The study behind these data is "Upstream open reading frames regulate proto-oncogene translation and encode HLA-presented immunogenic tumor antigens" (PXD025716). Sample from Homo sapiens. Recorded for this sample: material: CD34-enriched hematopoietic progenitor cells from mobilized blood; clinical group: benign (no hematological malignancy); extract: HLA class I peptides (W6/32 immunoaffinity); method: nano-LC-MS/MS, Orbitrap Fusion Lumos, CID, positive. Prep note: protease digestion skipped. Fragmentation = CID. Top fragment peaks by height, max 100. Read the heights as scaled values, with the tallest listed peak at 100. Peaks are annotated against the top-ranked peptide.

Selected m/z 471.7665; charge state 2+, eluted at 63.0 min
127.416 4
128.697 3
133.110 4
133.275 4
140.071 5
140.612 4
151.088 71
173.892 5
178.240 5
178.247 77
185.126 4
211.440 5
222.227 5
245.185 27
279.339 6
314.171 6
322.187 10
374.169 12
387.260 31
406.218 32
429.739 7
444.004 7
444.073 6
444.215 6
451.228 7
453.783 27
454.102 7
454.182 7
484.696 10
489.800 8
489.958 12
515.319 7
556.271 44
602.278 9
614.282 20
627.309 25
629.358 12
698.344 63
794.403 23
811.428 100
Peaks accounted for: 245.185 is y2, 387.260 is y4, 515.319 is y5, 629.358 is y6, 314.171 is b3, 556.271 is b5, 627.309 is b6, 698.344 is b7, 811.428 is b8, 794.403 is b8-NH3, 185.126 is internal-AL
Rank 1: AEINQAALL
Probability correct: 0.99
Also possible: none close
PTMs: none
Elemental formula: C41H71N11O14
Calculated mass: 941.5182 Da
Error: +0.3 ppm
Share of listed intensity explained: 47%
Bond coverage: 6 of 8
Protein: Short transient receptor potential channel 4-associated protein (TRPC4AP, Q8TEL6)
Position in protein: 284-292
Order not fixed by the main ion series: A1-I3